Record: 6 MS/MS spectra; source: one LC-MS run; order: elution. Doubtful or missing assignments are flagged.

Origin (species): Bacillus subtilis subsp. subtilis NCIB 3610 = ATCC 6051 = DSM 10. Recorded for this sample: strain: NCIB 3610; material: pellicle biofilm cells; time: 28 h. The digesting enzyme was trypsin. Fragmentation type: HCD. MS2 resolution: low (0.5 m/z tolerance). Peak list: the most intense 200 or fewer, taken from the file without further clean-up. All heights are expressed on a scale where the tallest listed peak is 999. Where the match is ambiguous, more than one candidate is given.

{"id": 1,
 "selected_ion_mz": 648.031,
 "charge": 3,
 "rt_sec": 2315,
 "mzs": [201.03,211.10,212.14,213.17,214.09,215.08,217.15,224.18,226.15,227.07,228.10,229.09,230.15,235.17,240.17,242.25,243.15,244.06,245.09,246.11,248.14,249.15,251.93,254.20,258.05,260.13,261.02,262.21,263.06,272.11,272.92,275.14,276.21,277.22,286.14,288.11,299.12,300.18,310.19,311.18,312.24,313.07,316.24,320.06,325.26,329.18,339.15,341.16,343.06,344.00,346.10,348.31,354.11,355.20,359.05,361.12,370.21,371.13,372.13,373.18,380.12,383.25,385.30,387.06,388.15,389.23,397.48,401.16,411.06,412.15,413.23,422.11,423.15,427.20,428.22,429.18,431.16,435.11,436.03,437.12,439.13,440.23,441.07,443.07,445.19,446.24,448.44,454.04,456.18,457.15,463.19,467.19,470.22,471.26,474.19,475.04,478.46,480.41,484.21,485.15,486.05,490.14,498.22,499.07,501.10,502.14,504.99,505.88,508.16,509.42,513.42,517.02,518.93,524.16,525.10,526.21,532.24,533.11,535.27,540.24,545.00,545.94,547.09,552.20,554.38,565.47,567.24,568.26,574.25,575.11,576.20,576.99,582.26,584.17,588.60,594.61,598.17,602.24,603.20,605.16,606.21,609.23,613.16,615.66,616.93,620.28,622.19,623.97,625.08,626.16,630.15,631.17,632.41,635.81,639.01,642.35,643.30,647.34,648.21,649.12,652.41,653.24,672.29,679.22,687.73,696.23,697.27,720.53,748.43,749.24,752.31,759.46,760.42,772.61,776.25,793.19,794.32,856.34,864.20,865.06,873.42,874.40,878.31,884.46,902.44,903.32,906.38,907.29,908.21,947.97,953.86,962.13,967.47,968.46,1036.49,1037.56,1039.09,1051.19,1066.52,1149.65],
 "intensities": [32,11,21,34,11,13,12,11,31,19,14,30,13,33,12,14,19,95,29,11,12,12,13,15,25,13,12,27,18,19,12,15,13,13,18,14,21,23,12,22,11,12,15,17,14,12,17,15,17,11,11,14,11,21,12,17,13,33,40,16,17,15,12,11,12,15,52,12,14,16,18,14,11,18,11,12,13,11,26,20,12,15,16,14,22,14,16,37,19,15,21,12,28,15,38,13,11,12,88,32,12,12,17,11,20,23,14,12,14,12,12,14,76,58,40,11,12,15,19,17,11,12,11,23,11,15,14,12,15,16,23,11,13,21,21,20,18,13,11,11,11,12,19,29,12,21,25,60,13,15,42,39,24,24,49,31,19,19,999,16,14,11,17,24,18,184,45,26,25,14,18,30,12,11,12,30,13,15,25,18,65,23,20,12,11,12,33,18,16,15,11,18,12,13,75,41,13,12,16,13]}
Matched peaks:
ion	m/z
y3 +VSR	361.12
y4 +L	474.19
y5 +K(+70.04)	672.29
y6 +S	759.46
y7 +N	873.42
y8 +Y	1036.49
y8++	518.93
y9 +I	1149.65
y10++ +P	623.97
b2 +RD	272.11
b3 +V	371.13
b4 +L	484.21
b6 +PD	696.23
b8 +PI	906.38
b9++ +Y	535.27
b11++ +NS	635.81
b3-NH3	354.11
b4-NH3	467.19
b6-NH3	679.22
a2	244.06
y4 M+1	475.04
b4 M+1	485.15
b6 M+1	697.27
y6 M+1	760.42
y7 M+1	874.40
b8 M+1	907.29
y8 M+1	1037.56
ID: RDVLPDPIYNSK(+70.04)LVSR (90%)

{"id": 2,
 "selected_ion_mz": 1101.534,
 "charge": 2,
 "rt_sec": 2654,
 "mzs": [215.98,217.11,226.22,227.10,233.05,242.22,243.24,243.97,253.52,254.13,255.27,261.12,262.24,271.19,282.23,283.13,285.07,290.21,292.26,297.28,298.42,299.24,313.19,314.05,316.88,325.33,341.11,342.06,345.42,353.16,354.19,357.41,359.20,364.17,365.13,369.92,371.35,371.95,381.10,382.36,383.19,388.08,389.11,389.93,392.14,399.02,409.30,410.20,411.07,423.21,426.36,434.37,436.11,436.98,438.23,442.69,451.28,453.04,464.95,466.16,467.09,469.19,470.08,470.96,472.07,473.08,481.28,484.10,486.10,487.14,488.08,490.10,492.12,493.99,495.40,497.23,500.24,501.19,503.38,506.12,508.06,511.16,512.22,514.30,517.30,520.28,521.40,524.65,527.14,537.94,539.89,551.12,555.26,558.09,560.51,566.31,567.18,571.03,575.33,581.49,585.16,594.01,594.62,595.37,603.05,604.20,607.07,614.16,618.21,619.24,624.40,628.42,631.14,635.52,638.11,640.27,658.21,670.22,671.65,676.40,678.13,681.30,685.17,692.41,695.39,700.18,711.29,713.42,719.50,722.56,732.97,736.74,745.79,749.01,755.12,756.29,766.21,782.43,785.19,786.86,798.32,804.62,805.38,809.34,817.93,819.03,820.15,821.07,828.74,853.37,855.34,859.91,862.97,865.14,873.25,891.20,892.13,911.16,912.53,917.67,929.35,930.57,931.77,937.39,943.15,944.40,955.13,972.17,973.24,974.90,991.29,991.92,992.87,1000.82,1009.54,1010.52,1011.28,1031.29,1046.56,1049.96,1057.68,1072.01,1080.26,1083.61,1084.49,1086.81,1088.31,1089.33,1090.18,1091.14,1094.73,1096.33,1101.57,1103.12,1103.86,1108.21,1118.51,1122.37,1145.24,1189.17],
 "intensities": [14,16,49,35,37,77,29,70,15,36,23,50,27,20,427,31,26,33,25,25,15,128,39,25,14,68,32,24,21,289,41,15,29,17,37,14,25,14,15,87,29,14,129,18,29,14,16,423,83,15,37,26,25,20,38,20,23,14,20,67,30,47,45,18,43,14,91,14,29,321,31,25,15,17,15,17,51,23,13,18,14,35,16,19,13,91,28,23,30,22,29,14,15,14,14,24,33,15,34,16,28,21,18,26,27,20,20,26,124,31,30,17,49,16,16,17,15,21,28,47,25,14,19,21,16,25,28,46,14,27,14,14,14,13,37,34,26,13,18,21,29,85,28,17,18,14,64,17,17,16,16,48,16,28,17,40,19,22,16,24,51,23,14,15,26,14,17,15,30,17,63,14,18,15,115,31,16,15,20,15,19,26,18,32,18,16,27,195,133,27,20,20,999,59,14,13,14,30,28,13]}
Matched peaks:
ion	m/z
y4	487.14
y5 +M	618.21
y7 +SD	820.15
y8 +A	891.20
y10 +PT	1089.33
y18++	1009.54
b3 +AIP	282.23
b4 +A	353.16
b5 +I	466.16
y2-H2O	243.97
y4-H2O	469.19
a3	254.13
a5	438.23
a6	566.31
b4 M+1	354.19
y4 M+1	488.08
y5 M+1	619.24
y7 M+1	821.07
y8 M+1	892.13
y10 M+1	1090.18
ID: AIPAIQPYQMPTASDMPQN(+0.98)K (40%); AIPAIQPYQMPTASDMPQ(+0.98)NK (35%)
Positional isomers that this scan does not fully resolve.

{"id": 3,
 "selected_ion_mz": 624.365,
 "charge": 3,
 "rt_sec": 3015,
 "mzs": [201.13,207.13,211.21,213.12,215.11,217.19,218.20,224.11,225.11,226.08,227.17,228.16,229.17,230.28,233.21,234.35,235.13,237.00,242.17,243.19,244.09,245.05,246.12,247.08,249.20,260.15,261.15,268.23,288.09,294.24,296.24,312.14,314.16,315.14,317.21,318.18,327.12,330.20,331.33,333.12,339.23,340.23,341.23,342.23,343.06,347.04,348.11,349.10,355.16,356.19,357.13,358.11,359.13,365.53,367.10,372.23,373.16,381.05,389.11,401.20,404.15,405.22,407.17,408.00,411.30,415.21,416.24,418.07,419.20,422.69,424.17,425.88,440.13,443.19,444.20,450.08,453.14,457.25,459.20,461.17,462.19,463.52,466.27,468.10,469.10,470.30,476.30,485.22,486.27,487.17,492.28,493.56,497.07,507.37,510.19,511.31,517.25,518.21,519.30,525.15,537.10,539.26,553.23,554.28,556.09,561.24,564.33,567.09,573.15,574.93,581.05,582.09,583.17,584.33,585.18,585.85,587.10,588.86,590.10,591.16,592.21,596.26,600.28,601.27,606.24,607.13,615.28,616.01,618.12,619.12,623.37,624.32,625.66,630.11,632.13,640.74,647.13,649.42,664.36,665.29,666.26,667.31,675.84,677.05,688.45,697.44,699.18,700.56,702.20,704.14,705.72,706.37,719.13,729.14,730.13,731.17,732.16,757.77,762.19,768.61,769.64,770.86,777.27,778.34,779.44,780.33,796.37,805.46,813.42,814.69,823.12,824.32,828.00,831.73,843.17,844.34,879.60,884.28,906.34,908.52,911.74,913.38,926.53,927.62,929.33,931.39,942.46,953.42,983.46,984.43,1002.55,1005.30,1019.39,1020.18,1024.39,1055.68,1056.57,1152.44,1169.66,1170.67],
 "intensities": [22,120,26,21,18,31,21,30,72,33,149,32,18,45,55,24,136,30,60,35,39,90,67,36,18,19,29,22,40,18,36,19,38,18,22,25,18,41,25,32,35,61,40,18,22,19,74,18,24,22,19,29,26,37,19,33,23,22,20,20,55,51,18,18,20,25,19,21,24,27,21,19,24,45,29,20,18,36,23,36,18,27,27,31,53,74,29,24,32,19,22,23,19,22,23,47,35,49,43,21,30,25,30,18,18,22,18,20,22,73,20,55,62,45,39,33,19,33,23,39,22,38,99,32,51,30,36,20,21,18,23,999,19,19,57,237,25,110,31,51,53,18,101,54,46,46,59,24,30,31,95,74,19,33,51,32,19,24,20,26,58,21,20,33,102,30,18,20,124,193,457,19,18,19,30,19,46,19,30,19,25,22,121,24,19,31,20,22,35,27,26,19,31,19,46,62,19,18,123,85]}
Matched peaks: nothing assigned
ID: not identified

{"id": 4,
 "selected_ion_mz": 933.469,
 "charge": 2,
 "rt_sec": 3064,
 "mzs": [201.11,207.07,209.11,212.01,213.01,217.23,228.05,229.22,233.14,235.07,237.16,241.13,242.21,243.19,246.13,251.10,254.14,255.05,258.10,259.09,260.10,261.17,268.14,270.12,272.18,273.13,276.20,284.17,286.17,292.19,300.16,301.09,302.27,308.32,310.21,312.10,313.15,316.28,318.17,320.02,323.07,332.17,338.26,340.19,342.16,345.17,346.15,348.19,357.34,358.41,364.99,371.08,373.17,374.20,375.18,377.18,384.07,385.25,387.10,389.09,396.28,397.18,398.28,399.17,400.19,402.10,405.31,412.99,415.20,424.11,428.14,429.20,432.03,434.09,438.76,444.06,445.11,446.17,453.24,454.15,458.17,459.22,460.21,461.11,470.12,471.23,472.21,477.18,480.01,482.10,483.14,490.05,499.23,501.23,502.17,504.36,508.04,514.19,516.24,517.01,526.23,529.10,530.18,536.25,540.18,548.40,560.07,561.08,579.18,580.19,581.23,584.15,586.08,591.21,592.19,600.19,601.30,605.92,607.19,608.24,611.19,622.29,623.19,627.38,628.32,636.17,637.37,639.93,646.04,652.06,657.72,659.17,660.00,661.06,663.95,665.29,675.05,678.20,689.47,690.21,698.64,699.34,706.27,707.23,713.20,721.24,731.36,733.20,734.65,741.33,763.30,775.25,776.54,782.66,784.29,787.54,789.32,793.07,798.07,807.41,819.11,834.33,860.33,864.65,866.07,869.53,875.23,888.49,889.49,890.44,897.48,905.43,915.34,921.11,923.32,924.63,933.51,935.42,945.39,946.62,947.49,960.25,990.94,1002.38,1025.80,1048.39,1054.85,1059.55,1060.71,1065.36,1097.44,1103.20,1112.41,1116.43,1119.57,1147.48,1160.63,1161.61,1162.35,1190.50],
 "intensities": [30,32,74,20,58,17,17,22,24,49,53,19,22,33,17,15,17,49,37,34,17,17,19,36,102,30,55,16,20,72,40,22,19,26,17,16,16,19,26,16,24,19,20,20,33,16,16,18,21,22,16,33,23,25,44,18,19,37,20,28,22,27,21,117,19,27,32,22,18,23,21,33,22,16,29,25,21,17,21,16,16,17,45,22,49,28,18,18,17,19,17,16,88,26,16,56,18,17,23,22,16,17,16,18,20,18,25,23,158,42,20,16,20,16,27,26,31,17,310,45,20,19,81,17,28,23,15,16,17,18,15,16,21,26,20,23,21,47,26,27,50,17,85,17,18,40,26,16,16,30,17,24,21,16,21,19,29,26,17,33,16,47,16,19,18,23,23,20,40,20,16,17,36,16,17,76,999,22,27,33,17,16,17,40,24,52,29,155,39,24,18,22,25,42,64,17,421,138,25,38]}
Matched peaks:
ion	m/z
y2 +PR	272.18
y3 +I	385.25
y4 +N	499.23
y5 +E	628.32
y7 +FI	888.49
y8 +G	945.39
y9 +G	1002.38
y10 +G	1059.55
y11 +T	1160.63
b3 +ID(-18.01)G	268.14
b4 +M	399.17
b5 +A	470.12
b6 +H	607.19
b7 +V	706.27
b8 +T	807.41
y2-NH3	255.05
b8-H2O	789.32
a6	579.18
parent-H2O++	924.63
b4 M+1	400.19
b6 M+1	608.24
b7 M+1	707.23
y10 M+1	1060.71
y11 M+1	1161.61
ID: ID(-18.01)GMAHVTGGGFIENIPR (65%)

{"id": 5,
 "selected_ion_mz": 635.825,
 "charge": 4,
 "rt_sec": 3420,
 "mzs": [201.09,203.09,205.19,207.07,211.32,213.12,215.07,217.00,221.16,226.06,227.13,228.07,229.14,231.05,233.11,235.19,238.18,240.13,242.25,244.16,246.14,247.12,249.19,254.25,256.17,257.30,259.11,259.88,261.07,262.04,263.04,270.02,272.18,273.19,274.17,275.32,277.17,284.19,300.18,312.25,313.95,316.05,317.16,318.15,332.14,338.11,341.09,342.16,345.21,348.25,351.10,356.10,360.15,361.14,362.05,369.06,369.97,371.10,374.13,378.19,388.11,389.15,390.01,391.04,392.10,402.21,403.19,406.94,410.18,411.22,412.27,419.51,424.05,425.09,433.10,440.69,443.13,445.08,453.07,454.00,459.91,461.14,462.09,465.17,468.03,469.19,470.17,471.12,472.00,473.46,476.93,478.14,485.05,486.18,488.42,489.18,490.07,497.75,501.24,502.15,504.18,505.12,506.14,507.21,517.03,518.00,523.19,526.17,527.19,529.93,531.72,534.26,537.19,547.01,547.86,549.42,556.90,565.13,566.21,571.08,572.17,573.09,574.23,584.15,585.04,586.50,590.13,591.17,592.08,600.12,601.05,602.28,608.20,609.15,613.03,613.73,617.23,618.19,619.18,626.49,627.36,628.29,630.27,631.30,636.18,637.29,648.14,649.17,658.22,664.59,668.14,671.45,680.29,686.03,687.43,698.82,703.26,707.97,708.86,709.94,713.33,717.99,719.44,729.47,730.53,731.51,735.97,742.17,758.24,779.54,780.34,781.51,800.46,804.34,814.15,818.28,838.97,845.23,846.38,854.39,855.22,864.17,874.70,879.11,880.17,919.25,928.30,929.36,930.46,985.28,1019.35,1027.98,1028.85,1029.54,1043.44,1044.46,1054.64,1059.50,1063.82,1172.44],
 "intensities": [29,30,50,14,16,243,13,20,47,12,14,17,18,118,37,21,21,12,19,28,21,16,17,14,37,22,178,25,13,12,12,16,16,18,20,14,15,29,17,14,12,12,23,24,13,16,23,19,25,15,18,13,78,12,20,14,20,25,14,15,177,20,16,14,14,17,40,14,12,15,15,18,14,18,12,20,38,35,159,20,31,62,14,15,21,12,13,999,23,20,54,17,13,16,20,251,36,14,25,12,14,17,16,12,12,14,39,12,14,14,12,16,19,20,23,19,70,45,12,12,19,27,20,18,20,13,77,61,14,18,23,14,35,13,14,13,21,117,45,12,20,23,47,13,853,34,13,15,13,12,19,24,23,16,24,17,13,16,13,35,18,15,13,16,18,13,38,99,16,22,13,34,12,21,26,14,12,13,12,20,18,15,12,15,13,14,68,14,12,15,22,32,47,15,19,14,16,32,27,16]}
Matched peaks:
ion	m/z
y4	565.13
y5 +D	680.29
y7 +FT	928.30
y17++	1027.98
b3 +GFI	318.15
b6 +PAS	573.09
y4 M+1	566.21
y7 M+1	929.36
ID: GFIPASLVEAHFVEDFTDYK(+70.04)GK (25%); GFIPASLVEAHFVEDFTDYKGK(+70.04) (10%)
Positional isomers that this scan does not fully resolve.

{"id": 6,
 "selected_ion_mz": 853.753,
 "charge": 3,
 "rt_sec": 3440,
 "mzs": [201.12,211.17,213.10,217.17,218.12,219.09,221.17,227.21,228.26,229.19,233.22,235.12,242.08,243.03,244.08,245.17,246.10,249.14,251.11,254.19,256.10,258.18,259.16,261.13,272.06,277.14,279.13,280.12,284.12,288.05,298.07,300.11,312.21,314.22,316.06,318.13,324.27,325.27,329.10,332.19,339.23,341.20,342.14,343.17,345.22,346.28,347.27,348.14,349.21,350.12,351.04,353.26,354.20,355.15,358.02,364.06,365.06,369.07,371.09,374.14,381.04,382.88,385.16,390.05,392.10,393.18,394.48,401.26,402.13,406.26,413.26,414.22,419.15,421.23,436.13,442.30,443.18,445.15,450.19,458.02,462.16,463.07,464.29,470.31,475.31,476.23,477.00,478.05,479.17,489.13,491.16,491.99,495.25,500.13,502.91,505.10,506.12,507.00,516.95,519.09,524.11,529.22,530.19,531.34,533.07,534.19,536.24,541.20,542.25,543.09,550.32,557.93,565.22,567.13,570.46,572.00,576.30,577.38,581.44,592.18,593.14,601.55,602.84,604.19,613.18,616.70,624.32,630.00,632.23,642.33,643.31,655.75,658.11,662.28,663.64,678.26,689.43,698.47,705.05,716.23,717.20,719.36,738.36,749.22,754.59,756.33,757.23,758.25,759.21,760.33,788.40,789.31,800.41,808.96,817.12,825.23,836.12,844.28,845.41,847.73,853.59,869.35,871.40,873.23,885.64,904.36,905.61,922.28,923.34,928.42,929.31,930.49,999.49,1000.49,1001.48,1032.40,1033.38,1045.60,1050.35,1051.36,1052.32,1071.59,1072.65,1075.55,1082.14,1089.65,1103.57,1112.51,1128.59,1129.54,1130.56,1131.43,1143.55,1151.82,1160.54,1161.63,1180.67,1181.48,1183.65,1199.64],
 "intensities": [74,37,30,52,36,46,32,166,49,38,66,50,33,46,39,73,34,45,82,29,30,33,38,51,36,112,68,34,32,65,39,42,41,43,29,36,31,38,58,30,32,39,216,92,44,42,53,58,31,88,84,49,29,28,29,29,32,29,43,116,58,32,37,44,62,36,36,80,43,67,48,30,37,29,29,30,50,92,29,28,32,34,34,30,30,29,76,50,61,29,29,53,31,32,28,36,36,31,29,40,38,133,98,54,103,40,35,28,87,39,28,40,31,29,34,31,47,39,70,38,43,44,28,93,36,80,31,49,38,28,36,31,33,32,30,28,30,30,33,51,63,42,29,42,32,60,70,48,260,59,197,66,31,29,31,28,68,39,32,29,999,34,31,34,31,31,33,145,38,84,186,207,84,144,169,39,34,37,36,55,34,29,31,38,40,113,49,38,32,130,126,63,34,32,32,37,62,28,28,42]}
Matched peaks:
ion	m/z
y4	533.07
y5 +E	662.28
y6 +P	759.21
y7 +Y	922.28
y8 +E	1051.36
b4	604.19
b5 +L	717.20
b6 +A	788.40
b8 +PF	1032.40
b10++ +EA	616.70
a2	284.12
y4 M+1	534.19
y6 M+1	760.33
b6 M+1	789.31
y7 M+1	923.34
y8 M+1	1052.32
ID: LK(+70.04)YELAPFEAFEEYPEWEAK (85%)